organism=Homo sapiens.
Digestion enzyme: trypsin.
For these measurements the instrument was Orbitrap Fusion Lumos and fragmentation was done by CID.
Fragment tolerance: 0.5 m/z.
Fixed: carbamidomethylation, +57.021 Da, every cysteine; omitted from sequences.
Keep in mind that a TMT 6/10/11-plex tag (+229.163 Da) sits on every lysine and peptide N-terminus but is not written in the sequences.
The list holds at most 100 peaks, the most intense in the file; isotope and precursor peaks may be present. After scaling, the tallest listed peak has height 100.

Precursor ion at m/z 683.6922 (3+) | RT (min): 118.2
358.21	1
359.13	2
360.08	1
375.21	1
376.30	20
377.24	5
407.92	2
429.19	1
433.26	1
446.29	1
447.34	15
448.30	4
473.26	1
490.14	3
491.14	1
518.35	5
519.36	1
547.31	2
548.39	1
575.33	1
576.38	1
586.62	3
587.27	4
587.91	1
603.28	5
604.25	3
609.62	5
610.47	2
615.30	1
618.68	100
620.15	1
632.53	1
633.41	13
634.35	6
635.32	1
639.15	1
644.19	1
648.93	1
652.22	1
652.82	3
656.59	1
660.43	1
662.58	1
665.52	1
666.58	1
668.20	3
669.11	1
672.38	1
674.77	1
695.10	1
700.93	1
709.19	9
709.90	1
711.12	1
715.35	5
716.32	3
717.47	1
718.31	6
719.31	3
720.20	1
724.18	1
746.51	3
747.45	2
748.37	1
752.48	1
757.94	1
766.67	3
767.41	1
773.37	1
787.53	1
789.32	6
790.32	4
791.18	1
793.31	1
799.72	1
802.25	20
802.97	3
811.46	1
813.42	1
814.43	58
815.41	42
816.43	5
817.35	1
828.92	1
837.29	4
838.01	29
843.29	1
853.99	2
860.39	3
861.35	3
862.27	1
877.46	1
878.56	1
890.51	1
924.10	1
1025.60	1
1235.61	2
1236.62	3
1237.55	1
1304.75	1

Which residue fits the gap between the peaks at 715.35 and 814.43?
Subtraction gives 99.08, which matches the residue mass of valine (V) (99.07).

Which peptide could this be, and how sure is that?
AMDPAVPNM[+15.9949]MIDAAK
Match probability: 0.85
Alternative assignments: AMDPAVPNMM[+15.9949]IDAAK [0.15]
Localization is not certain.

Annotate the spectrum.
y1 at 376.30, y1 isotope at 377.24, y2 at 447.34, y2 isotope at 448.30, y3 at 518.35, y3 isotope at 519.36, y9++ at 618.68, y4 at 633.41, y4 isotope at 634.35, b11++ at 709.19, b5 at 715.35, b5 isotope at 716.32, y5 at 746.51, b13++ at 802.25, b6 at 814.43, y6-NH3 at 860.39, y9 at 1235.61

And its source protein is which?
Protein diaphanous homolog 1 (DIAPH1, O60610), residues 247 to 261.

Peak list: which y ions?
y1, y2, y3, y4, y5 and y9.

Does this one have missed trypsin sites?
There are none.